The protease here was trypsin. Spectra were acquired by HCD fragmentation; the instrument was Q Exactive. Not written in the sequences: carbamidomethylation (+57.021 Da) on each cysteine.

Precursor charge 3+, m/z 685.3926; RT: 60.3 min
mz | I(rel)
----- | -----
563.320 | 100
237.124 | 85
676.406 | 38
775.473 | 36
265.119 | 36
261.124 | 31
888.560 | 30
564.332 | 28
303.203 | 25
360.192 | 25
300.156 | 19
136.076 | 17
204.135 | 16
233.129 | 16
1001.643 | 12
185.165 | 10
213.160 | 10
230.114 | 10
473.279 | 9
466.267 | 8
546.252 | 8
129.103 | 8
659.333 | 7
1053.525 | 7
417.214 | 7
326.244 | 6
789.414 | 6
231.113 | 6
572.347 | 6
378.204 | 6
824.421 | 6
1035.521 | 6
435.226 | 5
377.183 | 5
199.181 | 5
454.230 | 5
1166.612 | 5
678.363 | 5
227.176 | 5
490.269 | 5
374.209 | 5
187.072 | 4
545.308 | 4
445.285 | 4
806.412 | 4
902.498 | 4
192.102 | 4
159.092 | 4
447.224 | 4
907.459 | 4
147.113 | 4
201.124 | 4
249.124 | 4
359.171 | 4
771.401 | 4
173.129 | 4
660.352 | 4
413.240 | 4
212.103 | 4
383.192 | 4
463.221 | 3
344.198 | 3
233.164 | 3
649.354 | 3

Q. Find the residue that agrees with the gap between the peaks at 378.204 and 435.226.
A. With a residue mass of 57.021, glycine (G) matches the gap of 57.022.

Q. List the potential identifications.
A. TYIGEIFTQILVLPYVGK (prob. 0.99)

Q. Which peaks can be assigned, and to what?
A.
m/z 563.320: y5+
m/z 237.124: a2+
m/z 676.406: y6+
m/z 775.473: y7+
m/z 265.119: b2+
m/z 261.124: internal PY
m/z 888.560: y8+
m/z 303.203: y3+
m/z 360.192: b3-H2O+
m/z 300.156: internal IGE
m/z 136.076: Y immonium
m/z 204.135: y2+
m/z 233.129: internal PY-CO
m/z 1001.643: y9+
m/z 185.165: internal LV-CO
m/z 213.160: internal LV
m/z 230.114: internal TQ
m/z 473.279: internal VLPY
m/z 466.267: y4+
m/z 546.252: b5-H2O+
m/z 129.103: y1-H2O+
m/z 1053.525: b9+
m/z 417.214: b4-H2O+
m/z 326.244: internal ILV
m/z 231.113: internal FT-H2O
m/z 378.204: b3+
m/z 824.421: b7+
m/z 1035.521: b9-H2O+
m/z 435.226: b4+
m/z 377.183: internal FTQ
m/z 199.181: internal IL-CO
m/z 1166.612: b10+
m/z 227.176: internal IL
m/z 490.269: internal IFTQ
m/z 374.209: internal LPY
m/z 187.072: internal GE
m/z 806.412: b7-H2O+
m/z 447.224: internal GEIF
m/z 907.459: b8-H2O+
m/z 147.113: y1+
m/z 249.124: internal FT
m/z 359.171: internal FTQ-H2O
m/z 413.240: internal IGEI
m/z 212.103: internal TQ-H2O
m/z 463.221: internal YIGE

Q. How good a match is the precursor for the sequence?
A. theoretical_mz=685.3906; error=+2.9 ppm.

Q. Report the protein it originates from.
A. Serpin B6 (SERPINB6, P35237), residues 209 to 226.